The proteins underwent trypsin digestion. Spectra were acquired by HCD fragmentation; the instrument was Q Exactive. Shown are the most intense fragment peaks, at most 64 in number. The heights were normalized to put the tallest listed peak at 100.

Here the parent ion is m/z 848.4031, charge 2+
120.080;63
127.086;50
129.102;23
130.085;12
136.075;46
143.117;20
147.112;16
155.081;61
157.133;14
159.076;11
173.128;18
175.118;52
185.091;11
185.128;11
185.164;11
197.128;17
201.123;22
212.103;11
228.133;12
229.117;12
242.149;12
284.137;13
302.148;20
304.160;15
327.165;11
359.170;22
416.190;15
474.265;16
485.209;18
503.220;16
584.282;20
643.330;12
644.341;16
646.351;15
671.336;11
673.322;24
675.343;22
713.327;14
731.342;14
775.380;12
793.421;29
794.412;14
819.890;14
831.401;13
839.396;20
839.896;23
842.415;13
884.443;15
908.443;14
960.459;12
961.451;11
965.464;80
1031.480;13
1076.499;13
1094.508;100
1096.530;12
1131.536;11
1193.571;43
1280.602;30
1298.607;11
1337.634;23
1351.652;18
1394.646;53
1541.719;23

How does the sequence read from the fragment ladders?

The precursor at m/z 848.4031, charge 2+, has a neutral mass of 1694.792 Da.

y ladder, read from the C-terminal end, beginning with water plus a proton (19.018):
y1 175.118: +156.100 = R
y2 304.160: +129.042 = E
y4 474.265: +170.105 = perhaps A + V, or G + L/I (order unknown)
y6 646.351: +172.086 = perhaps A + T (order unknown)
y7 793.421: +147.070 = F
y8 908.443: +115.022 = D
y9 965.464: +57.021 = G
y10 1094.508: +129.044 = E
y11 1193.571: +99.063 = V
y12 1280.602: +87.031 = S
y13 1337.634: +57.032 = G
y14 1394.646: +57.012 = G
y15 1541.719: +147.073 = F
MH+ minus the last y ion: 154.08 = perhaps G + P (order unknown)

Start at 1.007 (a proton) and follow the b series from the N-terminus:
b2 155.081: +154.074 = perhaps G + P (order unknown)
b3 302.148: +147.067 = F
b4 359.170: +57.022 = G
b5 416.190: +57.020 = G
b6 503.220: +87.030 = S
b8 731.342: +228.122 = perhaps D + L/I, or E + V (order unknown)

Reading, N- to C-terminus: <gap 154.074>FGGSVEGDF<gap 172.086><gap 170.105>ER (unresolved stretches are given as masses).

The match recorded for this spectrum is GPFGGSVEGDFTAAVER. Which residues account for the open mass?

The gap of 154.074 is GP, calculated 154.074.
The gap of 172.086 is TA, calculated 172.085.
The gap of 170.105 is AV, calculated 170.106.
Peptide mass: 1694.790 Da (calculated).

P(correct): 99%
Peak identities: y1 +R 175.118, y2 +E 304.160, y4 +AV 474.265, y6 +TA 646.351, y7 +F 793.421, y8 +D 908.443, y9 +G 965.464, y10 +E 1094.508, y11 +V 1193.571, y12 +S 1280.602, y13 +G 1337.634, y14 +G 1394.646, y15 +F 1541.719, y16(2+) +P 819.890, b2 +GP 155.081, b3 +F 302.148, b4 +G 359.170, b5 +G 416.190, b6 +S 503.220, b8 +VE 731.342, y10-H2O 1076.499, b3-H2O 284.137, b6-H2O 485.209, b7-H2O 584.282, b8-H2O 713.327, a2 127.086, precursor-H2O(2+) 839.396, precursor-NH3(2+) 839.896, internal VE-CO 201.123, internal VE 229.117, internal AAV 242.149, imm. F 120.080